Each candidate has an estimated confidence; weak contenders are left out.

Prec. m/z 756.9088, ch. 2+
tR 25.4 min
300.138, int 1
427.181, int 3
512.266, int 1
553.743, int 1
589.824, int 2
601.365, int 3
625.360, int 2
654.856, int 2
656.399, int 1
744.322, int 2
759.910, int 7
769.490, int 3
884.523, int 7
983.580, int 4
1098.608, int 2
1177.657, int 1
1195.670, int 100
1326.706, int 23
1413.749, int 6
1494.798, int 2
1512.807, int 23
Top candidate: VSMPDVDLNLKGPK
Estimated confidence: very high, 99%
Also possible: n/a
PTMs: none
Formula: C66H113N17O21S
Mass error: +0.8 ppm
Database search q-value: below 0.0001
Protein: Neuroblast differentiation-associated protein AHNAK (AHNAK, Q09666)
Residues: 1781-1794
Measured neutral mass: 1511.803 Da
Order not fixed by the main ion series: N9-K14
Fragment annotation: 1195.67 = y11+ | 1512.81 = prec+ | 1326.71 = y12+ | 884.52 = y8+ | 1413.75 = y13+ | 983.58 = y9+ | 427.18 = int(PDVD) | 769.49 = y7+ | 1098.61 = y10+ | 589.82 = y11-NH3++ | 654.86 = y12-H2O++ | 744.32 = b7+ | 300.14 = b3-H2O+ | 1177.66 = y11-H2O+ | 656.40 = y6+

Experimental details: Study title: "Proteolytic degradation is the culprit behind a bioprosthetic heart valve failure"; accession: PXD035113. Organism: Homo sapiens. Proteolysis was carried out with trypsin. Measurements were performed with maXis as the instrument.